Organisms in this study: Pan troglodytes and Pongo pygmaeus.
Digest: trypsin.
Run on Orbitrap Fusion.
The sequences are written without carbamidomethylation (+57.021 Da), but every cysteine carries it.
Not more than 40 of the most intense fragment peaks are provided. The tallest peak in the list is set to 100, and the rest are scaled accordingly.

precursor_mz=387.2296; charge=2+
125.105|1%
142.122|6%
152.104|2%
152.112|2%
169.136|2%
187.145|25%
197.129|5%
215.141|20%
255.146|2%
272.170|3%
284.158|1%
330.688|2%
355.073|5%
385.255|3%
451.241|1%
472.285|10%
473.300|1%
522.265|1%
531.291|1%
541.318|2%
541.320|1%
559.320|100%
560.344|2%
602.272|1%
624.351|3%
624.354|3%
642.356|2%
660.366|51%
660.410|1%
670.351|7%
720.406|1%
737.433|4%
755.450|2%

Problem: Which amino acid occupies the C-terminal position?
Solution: The residue is arginine (R).

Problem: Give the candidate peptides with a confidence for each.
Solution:
#1 LTSSLPR (prob. 0.99)

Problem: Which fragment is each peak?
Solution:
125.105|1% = unassigned
142.122|6% = unassigned
152.104|2% = unassigned
152.112|2% = unassigned
169.136|2% = unassigned
187.145|25% = a2
197.129|5% = b2-18
215.141|20% = b2
255.146|2% = y2-17
272.170|3% = y2
284.158|1% = b3-18
330.688|2% = y6(2+)
355.073|5% = unassigned
385.255|3% = y3
451.241|1% = unassigned
472.285|10% = y4
473.300|1% = unassigned
522.265|1% = unassigned
531.291|1% = unassigned
541.318|2% = y5-18
541.320|1% = unassigned
559.320|100% = y5
560.344|2% = unassigned
602.272|1% = unassigned
624.351|3% = unassigned
624.354|3% = unassigned
642.356|2% = y6-18
660.366|51% = y6
660.410|1% = unassigned
670.351|7% = unassigned
720.406|1% = unassigned
737.433|4% = unassigned
755.450|2% = unassigned